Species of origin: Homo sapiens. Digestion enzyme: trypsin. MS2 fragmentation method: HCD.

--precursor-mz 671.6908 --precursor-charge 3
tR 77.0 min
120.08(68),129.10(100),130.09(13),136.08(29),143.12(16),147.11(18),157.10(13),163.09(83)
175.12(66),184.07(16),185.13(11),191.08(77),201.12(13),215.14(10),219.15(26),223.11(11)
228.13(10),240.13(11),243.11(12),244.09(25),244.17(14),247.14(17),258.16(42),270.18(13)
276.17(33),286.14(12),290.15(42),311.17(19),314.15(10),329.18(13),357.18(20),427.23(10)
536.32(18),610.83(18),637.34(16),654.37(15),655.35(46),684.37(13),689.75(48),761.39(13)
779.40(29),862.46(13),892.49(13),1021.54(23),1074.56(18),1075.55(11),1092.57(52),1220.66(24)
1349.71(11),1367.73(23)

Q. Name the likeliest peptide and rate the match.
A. [Carbamyl]-FVADGIFKAELNEFLTR
Probability correct: 0.99
Not ruled out: n/a

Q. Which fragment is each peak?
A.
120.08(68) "immonium F",129.10(100) "?",130.09(13) "?",136.08(29) "?",143.12(16) "?",147.11(18) "?",157.10(13) "?",163.09(83) "a1"
175.12(66) "y1",184.07(16) "?",185.13(11) "?",191.08(77) "b1",201.12(13) "?",215.14(10) "int LT",219.15(26) "?",223.11(11) "?"
228.13(10) "int LN",240.13(11) "?",243.11(12) "?",244.09(25) "int NE",244.17(14) "?",247.14(17) "?",258.16(42) "y2-H2O",270.18(13) "?"
276.17(33) "y2",286.14(12) "int VAD",290.15(42) "b2",311.17(19) "int KAE-H2O",314.15(10) "?",329.18(13) "int KAE",357.18(20) "int ELN",427.23(10) "?"
536.32(18) "y4",610.83(18) "y10++",637.34(16) "?",654.37(15) "?",655.35(46) "?",684.37(13) "y11++",689.75(48) "?",761.39(13) "y6-H2O"
779.40(29) "y6",862.46(13) "y15++",892.49(13) "y7",1021.54(23) "y8",1074.56(18) "y9-H2O",1075.55(11) "y9-NH3",1092.57(52) "y9",1220.66(24) "y10"
1349.71(11) "y11-H2O",1367.73(23) "y11"

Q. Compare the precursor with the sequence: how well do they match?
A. Since the calculated m/z is 671.6862, the error works out to +6.9 ppm.

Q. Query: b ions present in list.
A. b1 and b2.